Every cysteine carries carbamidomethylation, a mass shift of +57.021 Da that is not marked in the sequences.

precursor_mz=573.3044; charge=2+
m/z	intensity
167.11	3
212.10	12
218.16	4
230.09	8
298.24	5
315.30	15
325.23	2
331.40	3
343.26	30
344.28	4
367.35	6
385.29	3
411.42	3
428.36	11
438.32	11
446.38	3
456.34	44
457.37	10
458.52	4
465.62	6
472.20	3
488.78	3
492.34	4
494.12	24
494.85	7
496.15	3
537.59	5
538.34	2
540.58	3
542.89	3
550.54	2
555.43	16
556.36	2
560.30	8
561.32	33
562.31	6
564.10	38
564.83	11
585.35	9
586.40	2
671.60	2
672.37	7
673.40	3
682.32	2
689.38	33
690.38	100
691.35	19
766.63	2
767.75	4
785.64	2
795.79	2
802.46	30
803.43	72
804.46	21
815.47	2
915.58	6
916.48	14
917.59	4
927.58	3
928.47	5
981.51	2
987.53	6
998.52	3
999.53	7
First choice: ASALIEN[+0.9840]DLAK
Assignment confidence: high, 98%
Competing matches: none in contention
Modifications: deamidation on N7
Intensity explained: 69%
Backbone bonds with an ion: 9 of 10
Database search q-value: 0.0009
Protein's organism: Magallana gigas
Measured neutral mass: 1144.594 Da
Order not shown by the fragments: A1-S2
Interpreted peaks: b3-H2O at 212.10 | y2 at 218.16 | b3 at 230.09 | a4 at 315.30 | b4-H2O at 325.23 | y3 at 331.40 | b4 at 343.26 | y4-H2O or a5 at 428.36 | b5-H2O at 438.32 | y4 at 446.38 | b5 at 456.34 | b5 iso1 at 457.37 | y5 at 561.32 | y5 iso1 at 562.31 | precursor-H2O^2 at 564.10 | b6 at 585.35 | b6 iso1 at 586.40 | b7-H2O at 682.32 | y6 at 690.38 | y6 iso1 at 691.35 | y7 at 803.43 | y7 iso1 at 804.46 | b8 at 815.47 | y8 at 916.48 | y8 iso1 at 917.59 | b9 at 928.47 | b10-H2O at 981.51 | y9 at 987.53 | b10 at 999.53

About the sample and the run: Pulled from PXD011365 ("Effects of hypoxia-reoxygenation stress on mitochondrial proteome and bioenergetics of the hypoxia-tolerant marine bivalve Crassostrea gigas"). The sample comes from Magallana gigas. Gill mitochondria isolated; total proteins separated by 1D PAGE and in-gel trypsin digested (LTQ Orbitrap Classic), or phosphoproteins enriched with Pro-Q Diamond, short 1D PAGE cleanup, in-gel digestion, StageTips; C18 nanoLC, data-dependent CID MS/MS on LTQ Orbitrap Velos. The sample: material: gill mitochondria; extract: phosphoprotein-enriched mitochondrial proteins. Enzymatic digestion was performed using trypsin. Low-resolution MS/MS; allow 0.5 m/z on fragment masses.